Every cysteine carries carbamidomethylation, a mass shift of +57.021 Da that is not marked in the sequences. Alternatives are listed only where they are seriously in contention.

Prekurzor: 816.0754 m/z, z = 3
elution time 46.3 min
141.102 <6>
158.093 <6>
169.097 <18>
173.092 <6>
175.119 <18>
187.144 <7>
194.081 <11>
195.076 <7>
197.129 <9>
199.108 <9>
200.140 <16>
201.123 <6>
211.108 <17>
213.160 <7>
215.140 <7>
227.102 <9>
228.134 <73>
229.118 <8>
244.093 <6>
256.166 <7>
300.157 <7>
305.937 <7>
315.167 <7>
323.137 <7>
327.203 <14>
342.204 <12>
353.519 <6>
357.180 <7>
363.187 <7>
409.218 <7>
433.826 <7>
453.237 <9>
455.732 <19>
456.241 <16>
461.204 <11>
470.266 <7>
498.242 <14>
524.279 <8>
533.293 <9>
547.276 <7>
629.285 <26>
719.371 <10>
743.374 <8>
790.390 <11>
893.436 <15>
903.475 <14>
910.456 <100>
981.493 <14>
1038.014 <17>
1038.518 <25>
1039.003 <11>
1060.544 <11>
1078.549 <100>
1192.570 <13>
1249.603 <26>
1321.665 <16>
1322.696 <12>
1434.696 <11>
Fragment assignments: y(1) (175.119), y(4) (498.242), y(5) (629.285), y(8) (910.456), y(8)^2 (455.732), y(9) (981.493), y(10) (1078.549), y(12) (1249.603), y(14) (1434.696), b(2) (228.134), b(3) (327.203), b(4) (456.241), y(1)-17 (158.093), y(8)-17 (893.436), y(10)-18 (1060.544), b(2)-17 (211.108), a(2) (200.140), int(PA-28) (141.102), int(PA) (169.097), int(AT) (173.092), int(VE-28) (201.123), int(VE) (229.118), int(EN) (244.093), int(LAA) (256.166), int(AAAT) (315.167), int(VEL) (342.204)
First choice: VQVELAAATENAGNPAPAIMGHER
P(correct): 0.99
Also possible: none
Theoretical neutral mass: 2445.2071 Da; Error: -1.1 ppm; Share of listed intensity explained: 65%; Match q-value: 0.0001; From protein: Endoplasmic reticulum transmembrane protein (MMYC01_202908, A0A175W9J1); Location: 72-95; Taxon: Madurella mycetomatis; Precursor neutral mass: 2445.204 Da; Stretches of unproven order: V1-Q2, L5-E10, N11-A12, G13-N14, P17-I19, G21-E23

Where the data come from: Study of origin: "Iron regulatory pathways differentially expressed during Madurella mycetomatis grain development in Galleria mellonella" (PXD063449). Biological source: Madurella mycetomatis. Mycelia grown 7 days in iron-deplete medium, ground in liquid nitrogen, SDS lysis, FASP tryptic digest; 250 ng peptides on Dionex RSLCnano with Q Exactive, 2 h 13 min gradient, Top15 DDA; Proteome Discoverer search. The sample: strain: MM55; material: mycelia; treatment: iron limitation; time: 7 days; medium: iron-deplete yeast nitrogen base with glucose and glutamine, pH 6.5; extract: SDS lysate, FASP tryptic digest. Protein cleavage by trypsin. Fragmentation was carried out by HCD, with Q Exactive as the instrument.